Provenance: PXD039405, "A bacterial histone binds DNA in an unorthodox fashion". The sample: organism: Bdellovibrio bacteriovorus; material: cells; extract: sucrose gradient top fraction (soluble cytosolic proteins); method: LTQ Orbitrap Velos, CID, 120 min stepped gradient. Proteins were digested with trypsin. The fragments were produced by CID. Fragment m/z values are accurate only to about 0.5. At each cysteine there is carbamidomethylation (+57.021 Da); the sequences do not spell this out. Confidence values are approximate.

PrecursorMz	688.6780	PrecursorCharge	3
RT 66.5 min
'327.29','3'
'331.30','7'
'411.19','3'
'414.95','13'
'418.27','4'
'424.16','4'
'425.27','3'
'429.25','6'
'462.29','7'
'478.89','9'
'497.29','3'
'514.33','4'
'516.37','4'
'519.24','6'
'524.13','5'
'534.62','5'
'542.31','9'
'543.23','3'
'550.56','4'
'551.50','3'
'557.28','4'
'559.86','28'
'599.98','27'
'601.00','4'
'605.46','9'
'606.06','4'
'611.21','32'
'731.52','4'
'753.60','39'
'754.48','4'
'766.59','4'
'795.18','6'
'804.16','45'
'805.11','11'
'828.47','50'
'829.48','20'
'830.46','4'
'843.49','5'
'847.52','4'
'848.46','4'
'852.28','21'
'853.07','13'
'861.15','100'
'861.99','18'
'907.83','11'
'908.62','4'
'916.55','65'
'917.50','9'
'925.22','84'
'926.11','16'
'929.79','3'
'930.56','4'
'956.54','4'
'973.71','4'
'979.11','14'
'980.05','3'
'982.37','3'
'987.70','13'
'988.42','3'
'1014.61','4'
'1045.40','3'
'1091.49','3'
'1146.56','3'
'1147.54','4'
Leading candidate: TNQNTCFNQKPIVTVGDK [confident, 99%]
PTMs: only the fixed ones
Theoretical neutral mass: 2063.0106 Da
Share of listed intensity explained: 53%
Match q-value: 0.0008
Protein: DNA-directed RNA polymerase subunit beta (rpoB, Q6MJ09)
Protein positions: 781-798
Order taken from the database: T1-N2, C6-F7, N8-Q9, I12-V13, V15-K18
What each peak is:
ion	m/z
y8²⁺	414.95
y4	418.27
y9²⁺	478.89
y5	519.24
b5-NH3	542.31
b5-NH3+i	543.23
y11²⁺	599.98
y7	731.52
y13²⁺	753.60
y14²⁺	804.16
y8	828.47
y8+i	829.48
y15-H2O²⁺ or y15-NH3²⁺	852.28
y15²⁺	861.15
y16²⁺	925.22
y9	956.54